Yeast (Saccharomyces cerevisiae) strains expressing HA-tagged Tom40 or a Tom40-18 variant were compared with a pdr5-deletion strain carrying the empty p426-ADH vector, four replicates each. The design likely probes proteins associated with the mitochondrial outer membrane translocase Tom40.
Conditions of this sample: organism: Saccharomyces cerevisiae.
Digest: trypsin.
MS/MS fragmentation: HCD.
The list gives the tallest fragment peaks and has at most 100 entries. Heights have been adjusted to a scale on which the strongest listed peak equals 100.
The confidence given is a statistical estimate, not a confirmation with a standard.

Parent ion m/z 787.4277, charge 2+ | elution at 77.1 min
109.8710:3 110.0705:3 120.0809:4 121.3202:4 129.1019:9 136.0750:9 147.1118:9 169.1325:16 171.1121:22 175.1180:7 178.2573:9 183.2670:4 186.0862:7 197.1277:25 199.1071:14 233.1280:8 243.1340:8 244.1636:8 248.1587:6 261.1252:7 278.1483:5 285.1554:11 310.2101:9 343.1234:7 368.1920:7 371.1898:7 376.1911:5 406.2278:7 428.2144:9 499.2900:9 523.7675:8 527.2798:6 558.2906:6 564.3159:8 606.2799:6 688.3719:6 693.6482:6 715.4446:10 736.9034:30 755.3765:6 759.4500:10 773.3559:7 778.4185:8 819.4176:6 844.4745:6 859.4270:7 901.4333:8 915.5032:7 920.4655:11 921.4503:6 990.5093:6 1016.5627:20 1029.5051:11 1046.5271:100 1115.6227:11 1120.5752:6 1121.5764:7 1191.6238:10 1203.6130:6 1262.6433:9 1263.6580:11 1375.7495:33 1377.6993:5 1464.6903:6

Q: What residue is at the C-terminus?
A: Lysine, K.

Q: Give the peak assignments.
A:
1375.7495	y_13
736.9034	y_14++
171.1121	a_2
1016.5627	y_10
199.1071	b_2
1115.6227	y_11
715.4446	y_7
136.0750	immonium Y
129.1019	y_1-H2O
310.2101	internal PVI
147.1118	y_1
778.4185	precursor-H2O++
915.5032	y_9
406.2278	y_4
859.4270	b_8
688.3719	y_13++
558.2906	b_5
844.4745	y_8
278.1483	b_3-H2O

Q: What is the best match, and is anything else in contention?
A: TPPYVTAEPVITSAK
Match probability: 0.99
Runners-up: n/a